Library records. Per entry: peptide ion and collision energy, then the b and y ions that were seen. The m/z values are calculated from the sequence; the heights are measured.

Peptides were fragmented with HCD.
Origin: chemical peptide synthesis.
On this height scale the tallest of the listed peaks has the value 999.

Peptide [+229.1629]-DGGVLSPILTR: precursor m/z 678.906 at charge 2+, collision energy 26
175.119 969 y1
276.167 90 y2
345.197 959 b1
389.251 100 y3
402.219 170 b2
459.240 190 b3
558.308 500 b4
599.388 240 y5
671.393 779 b5
686.420 380 y6
758.425 929 b6
799.504 539 y7
898.572 100 y8
955.594 200 y9
968.561 899 b8
1012.615 999 y10
1081.646 430 b9
1182.693 559 b10

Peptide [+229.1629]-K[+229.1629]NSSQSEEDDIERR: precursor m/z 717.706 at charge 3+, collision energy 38
166.114 150 y2++
175.119 999 y1
287.177 400 y4++
294.218 60 b1++
331.220 180 y2
344.690 380 y5++
402.204 90 y6++
438.271 110 b4++
466.725 80 y7++
502.300 200 b5++
545.816 120 b6++
573.347 200 y4
587.428 60 b1
610.338 180 b7++
674.859 130 b8++
688.374 250 y5
732.373 400 b9++
782.845 80 y13++
789.886 789 b10++
846.428 140 b11++
910.949 280 b12++
989.000 420 b13++

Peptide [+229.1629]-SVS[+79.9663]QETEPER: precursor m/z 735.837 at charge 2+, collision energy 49
175.119 999 y1
304.162 40 y2
317.202 589 b1
401.214 799 y3
416.271 200 b2
530.257 50 y4
631.305 100 y5
888.406 20 y7

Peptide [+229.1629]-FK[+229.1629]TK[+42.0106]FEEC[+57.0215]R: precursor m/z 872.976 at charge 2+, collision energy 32
175.119 430 y1
335.150 999 y2
377.239 190 b1
464.192 360 y3
503.328 120 b4++
576.863 110 b5++
593.235 110 y4
641.384 230 b6++
684.861 60 y8++
705.905 180 b7++
734.497 200 b2
740.303 130 y5
785.921 220 b8++
835.544 70 b3
910.409 110 y6
1005.650 110 b4
1011.456 130 y7
1152.718 110 b5
1281.761 190 b6
1368.714 90 y8
1410.803 210 b7
1570.834 190 b8

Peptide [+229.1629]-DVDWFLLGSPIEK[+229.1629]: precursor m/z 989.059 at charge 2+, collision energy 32
345.197 230 b1
376.276 360 y1
444.266 150 b2
505.318 210 y2
559.292 999 b3
618.402 20 y3
715.455 649 y4
745.372 350 b4
802.487 220 y5
859.509 769 y6
892.440 529 b5
972.593 440 y7
1005.524 579 b6
1085.677 300 y8
1118.608 380 b7
1175.630 170 b8
1232.745 200 y9
1262.662 210 b9
1418.824 290 y10
1472.799 30 b11
1533.851 80 y11
1601.841 50 b12
1632.920 40 y12